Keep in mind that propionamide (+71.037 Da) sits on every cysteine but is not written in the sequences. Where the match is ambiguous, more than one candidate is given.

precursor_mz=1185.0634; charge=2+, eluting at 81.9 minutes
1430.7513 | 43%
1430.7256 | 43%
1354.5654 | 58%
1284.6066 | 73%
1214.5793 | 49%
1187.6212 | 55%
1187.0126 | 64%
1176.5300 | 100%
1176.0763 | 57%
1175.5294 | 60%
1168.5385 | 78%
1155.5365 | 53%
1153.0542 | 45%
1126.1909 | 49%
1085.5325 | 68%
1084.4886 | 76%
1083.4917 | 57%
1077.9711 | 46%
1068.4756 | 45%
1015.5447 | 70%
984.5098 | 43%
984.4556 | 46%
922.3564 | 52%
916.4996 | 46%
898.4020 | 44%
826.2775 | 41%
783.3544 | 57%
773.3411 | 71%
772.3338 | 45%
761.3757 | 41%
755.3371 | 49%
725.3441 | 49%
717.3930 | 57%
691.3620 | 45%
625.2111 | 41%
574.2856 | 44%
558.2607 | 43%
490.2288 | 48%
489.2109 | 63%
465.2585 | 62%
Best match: TMM(+15.99)ACGGSIQTSVNALSADVLGR
Certainty: very weak
Other contenders: TM(+15.99)MACGGSIQTSVNALSADVLGR [very weak]
Peak annotations (top candidate):
625.21 → b5
717.39 → y7
826.28 → b8
1015.54 → y10
1153.05 → precursor-CH4SO^2
1176.53 → precursor-NH3^2
1354.57 → b13
1430.75 → y14

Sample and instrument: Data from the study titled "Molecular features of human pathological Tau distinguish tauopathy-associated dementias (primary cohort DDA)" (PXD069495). Sampled organism(s): Homo sapiens. The sample: material: cerebral cortex; clinical group: chronic traumatic encephalopathy; extract: sarkosyl-insoluble fraction. Proteins were digested with trypsin. The instrument in this experiment was timsTOF Pro.